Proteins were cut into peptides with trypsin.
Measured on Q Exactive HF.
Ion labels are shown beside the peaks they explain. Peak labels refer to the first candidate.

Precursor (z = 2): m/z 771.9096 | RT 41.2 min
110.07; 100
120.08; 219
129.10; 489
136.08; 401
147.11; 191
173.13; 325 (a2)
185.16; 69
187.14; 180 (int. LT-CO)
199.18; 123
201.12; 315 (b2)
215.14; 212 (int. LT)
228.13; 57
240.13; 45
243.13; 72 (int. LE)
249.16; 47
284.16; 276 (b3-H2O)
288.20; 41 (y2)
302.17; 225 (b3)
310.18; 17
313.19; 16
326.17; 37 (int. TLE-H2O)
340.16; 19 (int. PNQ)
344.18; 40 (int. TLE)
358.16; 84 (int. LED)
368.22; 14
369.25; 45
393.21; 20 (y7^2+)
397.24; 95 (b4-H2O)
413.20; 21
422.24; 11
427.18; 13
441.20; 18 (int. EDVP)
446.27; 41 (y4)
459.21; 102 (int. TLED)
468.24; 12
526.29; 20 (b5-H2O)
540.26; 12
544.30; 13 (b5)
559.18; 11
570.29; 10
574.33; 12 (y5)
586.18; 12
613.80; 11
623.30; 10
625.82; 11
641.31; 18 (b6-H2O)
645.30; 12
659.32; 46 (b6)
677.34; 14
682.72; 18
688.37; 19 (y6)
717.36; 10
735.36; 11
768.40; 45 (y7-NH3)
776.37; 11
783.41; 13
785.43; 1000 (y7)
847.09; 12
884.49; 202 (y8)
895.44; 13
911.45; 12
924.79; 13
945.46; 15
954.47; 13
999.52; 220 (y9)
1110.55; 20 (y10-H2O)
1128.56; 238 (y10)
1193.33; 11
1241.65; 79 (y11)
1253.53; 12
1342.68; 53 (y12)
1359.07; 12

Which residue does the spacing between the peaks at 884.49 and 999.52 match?
The match is aspartate (D): gap 115.03, residue mass 115.03.

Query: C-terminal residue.
R (arginine).

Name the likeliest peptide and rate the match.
{"SLTLEDVPNQGTIR": "confident"}